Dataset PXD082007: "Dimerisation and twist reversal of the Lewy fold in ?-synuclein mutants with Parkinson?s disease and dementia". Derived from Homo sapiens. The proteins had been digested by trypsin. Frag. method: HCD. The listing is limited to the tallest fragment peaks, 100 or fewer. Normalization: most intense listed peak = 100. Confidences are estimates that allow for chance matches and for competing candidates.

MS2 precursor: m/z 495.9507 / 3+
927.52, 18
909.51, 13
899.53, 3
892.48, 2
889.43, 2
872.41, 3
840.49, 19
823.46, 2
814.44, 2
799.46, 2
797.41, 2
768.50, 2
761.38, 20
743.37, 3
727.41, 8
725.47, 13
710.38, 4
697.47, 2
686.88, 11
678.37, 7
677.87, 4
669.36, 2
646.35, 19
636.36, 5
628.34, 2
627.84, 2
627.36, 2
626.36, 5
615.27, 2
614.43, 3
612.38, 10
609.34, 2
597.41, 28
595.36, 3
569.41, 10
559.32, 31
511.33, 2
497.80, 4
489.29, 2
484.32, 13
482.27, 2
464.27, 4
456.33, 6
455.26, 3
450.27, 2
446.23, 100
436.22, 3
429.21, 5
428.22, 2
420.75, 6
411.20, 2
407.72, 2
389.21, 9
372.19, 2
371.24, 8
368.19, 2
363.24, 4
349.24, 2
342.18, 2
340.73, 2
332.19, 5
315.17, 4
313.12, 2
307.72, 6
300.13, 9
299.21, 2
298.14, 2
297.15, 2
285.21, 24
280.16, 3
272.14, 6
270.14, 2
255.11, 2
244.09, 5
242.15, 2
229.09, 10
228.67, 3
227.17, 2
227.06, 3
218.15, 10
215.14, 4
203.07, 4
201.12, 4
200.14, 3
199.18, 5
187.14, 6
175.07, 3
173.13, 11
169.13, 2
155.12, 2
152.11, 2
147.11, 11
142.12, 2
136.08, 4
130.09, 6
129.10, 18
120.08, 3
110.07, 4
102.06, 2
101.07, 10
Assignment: LTRLLQDSLGGNAK
Posterior probability: 0.99
Mods: none
Calculated monoisotopic mass: 1484.8311 Da
Precursor error: -0.6 ppm
Intensity explained: 76%
Bonds covered: 13 of 13
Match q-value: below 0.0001
Explained peaks: imm. Q (101.07) | y1-H2O+ (129.10) | y1-NH3+ (130.09) | y1+ (147.11) | internal DS-CO (175.07) | a2+ (187.14) | internal LL-CO (199.18) | y2-H2O+ (200.14) | y2-NH3+ (201.12) | internal DS (203.07) | b2+ (215.14) | y2+ (218.15) | internal LL (227.17) | internal GGN (229.09) | internal LQ (242.15) | internal QD (244.09) | y6++ (280.16) | b5++ (299.21) | internal GGNA (300.13) | y3-NH3+ (315.17) | y3+ (332.19) | internal LGGN (342.18) | b6++ (363.24) | b3+ (371.24) | y4-NH3+ (372.19) | y4+ (389.21) | b7++ (420.75) | y5-NH3+ (429.21) | y9-H2O++ (436.22) | y5+ (446.23) | b8-H2O++ (455.26) | a4+ (456.33) | b8++ (464.27) | b4+ (484.32) | internal RLLQ (511.33) | y6+ (559.32) | a5+ (569.41) | b5+ (597.41) | y12-H2O++ (627.36) | y12-NH3++ (627.84) | y7-H2O+ (628.34) | y12++ (636.36) | y7+ (646.35) | y13-H2O++ (677.87) | y13-NH3++ (678.37) | y13++ (686.88) | a6+ (697.47) | b6+ (725.47) | y8-H2O+ (743.37) | y8+ (761.38) | b7-NH3+ (823.46) | b7+ (840.49) | y9-NH3+ (872.41) | a8+ (899.53) | b8-H2O+ (909.51) | b8+ (927.52)